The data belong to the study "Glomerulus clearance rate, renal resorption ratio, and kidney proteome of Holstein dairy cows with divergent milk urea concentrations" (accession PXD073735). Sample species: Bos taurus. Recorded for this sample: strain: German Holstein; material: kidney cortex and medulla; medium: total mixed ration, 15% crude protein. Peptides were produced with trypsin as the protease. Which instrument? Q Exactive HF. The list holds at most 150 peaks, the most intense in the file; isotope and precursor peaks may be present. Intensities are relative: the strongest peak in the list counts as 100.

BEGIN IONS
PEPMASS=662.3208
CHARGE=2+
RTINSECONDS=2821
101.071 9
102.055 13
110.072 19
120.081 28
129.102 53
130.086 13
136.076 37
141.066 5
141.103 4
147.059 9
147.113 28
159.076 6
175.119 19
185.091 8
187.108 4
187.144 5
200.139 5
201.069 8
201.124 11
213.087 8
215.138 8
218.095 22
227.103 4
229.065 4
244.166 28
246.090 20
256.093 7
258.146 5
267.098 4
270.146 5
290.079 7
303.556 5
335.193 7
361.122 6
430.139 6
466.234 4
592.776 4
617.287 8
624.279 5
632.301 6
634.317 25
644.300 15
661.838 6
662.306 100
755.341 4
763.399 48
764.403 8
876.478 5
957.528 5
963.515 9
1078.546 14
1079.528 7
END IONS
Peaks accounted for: y1 +K (147.113); y3 +TS (335.193); y4 +M (466.234); y7 +PSI (763.399); y8 +L (876.478); y9 +S (963.515); y10 +D (1078.546); b2 +AC[+71.0371] (246.090); b3 +D (361.122); y1-H2O (129.102); y1-NH3 (130.086); b4-H2O (430.139); a2 (218.095); y7 M+1 (764.403)
ID: AC[+71.0371]DSLPSIMTSK (99%)
PTMs: propionamide on C2; Formula: C54H94N14O20S2; Share of listed intensity explained: 34%; Backbone bonds with an ion: 7 of 11; Measured neutral mass: 1322.627 Da